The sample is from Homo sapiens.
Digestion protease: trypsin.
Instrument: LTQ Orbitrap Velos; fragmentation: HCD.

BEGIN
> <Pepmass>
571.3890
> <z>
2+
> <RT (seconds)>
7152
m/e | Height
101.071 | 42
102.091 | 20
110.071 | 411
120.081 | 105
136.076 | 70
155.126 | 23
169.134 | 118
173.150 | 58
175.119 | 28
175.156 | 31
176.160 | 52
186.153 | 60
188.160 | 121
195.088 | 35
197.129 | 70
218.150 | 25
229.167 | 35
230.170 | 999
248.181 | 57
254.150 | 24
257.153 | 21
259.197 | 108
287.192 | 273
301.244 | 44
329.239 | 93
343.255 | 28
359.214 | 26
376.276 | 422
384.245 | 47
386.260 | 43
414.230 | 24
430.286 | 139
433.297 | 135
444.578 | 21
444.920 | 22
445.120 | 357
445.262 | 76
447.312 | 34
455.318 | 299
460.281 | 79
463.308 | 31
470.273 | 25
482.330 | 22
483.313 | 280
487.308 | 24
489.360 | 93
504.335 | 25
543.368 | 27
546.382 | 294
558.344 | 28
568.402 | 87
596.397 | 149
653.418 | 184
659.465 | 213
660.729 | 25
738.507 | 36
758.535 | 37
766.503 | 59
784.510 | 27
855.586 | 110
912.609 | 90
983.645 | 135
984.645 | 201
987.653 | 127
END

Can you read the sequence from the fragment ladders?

The 2+ precursor ion, m/z 571.3890, has neutral mass 1140.763 Da.

Starting from water plus a proton (19.018), the y series reads from the C-terminus:
y1 376.276: +357.258 = K(+229.16)
y2 489.360: +113.084 = L/I
y3 546.382: +57.022 = G
y4 659.465: +113.083 = L/I
y5 758.535: +99.070 = V
y6 855.586: +97.051 = P
MH+ minus the last y ion: 286.18 = G with the terminal +229.16

b ions, from the N-terminus, starting at a proton (1.007):
b1 287.192: +286.185 = G with the terminal +229.16
b2 384.245: +97.053 = P
b3 483.313: +99.068 = V
b4 596.397: +113.084 = L/I
b5 653.418: +57.021 = G
b6 766.503: +113.085 = L/I
From: last b ion; to: whole peptide (MH+ - H2O); difference: 357.26 = K(+229.16)

The peptide that matches is (+229.16)-GPVLGLK(+229.16), with a calculated mass of 1140.764 Da. Caveat: nothing in these steps tells L from I.

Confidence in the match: 0.99
Fragment assignments: 230.170 is cleaved tag, 259.197 is a1, 287.192 is b1, 376.276 is y1, 384.245 is b2, 455.318 is a3, 483.313 is b3, 489.360 is y2, 546.382 is y3, 568.402 is a4, 596.397 is b4, 653.418 is b5, 659.465 is y4, 738.507 is a6, 758.535 is y5, 766.503 is b6, 855.586 is y6